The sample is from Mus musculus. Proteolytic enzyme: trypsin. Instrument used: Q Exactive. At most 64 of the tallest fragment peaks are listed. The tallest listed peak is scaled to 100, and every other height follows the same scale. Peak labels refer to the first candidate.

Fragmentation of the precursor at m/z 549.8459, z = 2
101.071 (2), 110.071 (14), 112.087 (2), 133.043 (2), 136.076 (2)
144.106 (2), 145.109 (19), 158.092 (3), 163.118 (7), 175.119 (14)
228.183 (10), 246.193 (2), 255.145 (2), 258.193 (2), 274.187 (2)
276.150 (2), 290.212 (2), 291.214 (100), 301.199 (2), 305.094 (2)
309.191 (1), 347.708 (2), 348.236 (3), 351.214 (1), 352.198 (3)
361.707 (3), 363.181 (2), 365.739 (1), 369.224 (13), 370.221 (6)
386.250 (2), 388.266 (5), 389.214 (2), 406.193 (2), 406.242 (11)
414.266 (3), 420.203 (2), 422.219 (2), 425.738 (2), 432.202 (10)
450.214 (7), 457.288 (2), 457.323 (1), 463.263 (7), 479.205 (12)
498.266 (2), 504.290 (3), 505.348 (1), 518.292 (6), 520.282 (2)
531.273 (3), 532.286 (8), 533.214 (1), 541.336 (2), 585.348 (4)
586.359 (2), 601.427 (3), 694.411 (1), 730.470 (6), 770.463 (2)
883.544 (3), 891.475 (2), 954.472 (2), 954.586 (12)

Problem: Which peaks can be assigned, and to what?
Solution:
| m/z | ion |
|---|---|
| 175.119 | y1 +R |
| 369.224 | y3 +PP |
| 498.266 | y4 +E |
| 770.463 | y5 +K[iTRAQ4plex] |
| 883.544 | y6 +L |
| 601.427 | b3 +[iTRAQ4plex]-ALK[iTRAQ4plex] |
| 730.470 | b4 +E |
| 365.739 | b4^2 |
| 414.266 | b5^2 +P |
| 158.092 | y1-NH3 |
| 255.145 | y2-NH3 |
| 351.214 | y3-H2O |
| 352.198 | y3-NH3 |
| 541.336 | p-NH3^2 |
| 112.087 | immonium R-NH3 |
| 145.109 | intact tag |

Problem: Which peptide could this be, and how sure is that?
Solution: [iTRAQ4plex]-ALK[iTRAQ4plex]EPPR 99%

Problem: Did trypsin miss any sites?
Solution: Count: 1. Location: after K3.

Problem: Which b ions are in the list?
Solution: b3, b4 and b5.

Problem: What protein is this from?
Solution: Large ribosomal subunit protein uL11 (Rpl12, P35979), residues 84 to 90.

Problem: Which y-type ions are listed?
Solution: y1, y3, y4, y5 and y6.